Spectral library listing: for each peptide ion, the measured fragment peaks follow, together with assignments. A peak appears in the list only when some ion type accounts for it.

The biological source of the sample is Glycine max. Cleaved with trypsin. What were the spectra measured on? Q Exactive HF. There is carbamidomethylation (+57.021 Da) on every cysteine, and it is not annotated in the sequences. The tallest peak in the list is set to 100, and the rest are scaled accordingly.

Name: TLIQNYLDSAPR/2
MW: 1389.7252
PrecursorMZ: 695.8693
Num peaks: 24
101.071 13 Q immonium
112.087 3 R-NH3 immonium
136.075 32 Y immonium
175.119 15 y1
187.144 100 a2
215.139 79 b2
242.149 16 internal IQ
243.109 6 internal QN
255.145 13 y2-NH3
272.171 16 y2
328.223 7 b3
343.208 6 y3
356.191 5 internal IQN
430.240 48 y4
523.255 3 y9-H2O 2+
545.267 22 y5
658.351 26 y6
821.413 22 y7
918.426 6 y8-NH3
935.456 42 y8
1045.510 5 y9-H2O
1046.489 17 y9-NH3
1063.514 33 y9
1176.596 20 y10
Estimated probability: 99%

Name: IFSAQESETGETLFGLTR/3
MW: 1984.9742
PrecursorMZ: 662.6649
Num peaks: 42
143.118 4 internal GL-CO
158.092 5 y1-NH3
159.076 9 internal SA
171.112 2 internal GL
175.119 20 y1
187.071 6 internal GE
187.144 12 internal TL-CO
197.128 4 internal TL-H2O
199.071 5 internal ES-H2O
200.103 6 internal AQ
205.097 4 internal FG
215.138 8 internal TL
217.081 8 internal ES
233.165 31 a2
235.108 4 internal FS
258.109 8 internal QE
259.140 11 y2-NH3
261.159 17 b2
270.108 6 internal ETG-H2O
276.166 10 y2
287.135 6 internal SAQ
288.118 4 internal ETG
330.181 5 b3-H2O
348.192 2 b3
389.249 7 y3
401.218 6 b4-H2O
416.179 6 internal SAQE
419.227 4 b4
429.246 2 y4-NH3
446.272 61 y4
547.288 5 b5
576.315 5 y5-NH3
593.340 100 y5
676.332 5 b6
706.426 29 y6
807.472 28 y7
936.518 6 y8
975.530 2 y9-H2O
993.543 13 y9
1076.582 3 y10-H2O
1094.587 6 y10
1262.566 4 b12-H2O
Estimated probability: 99%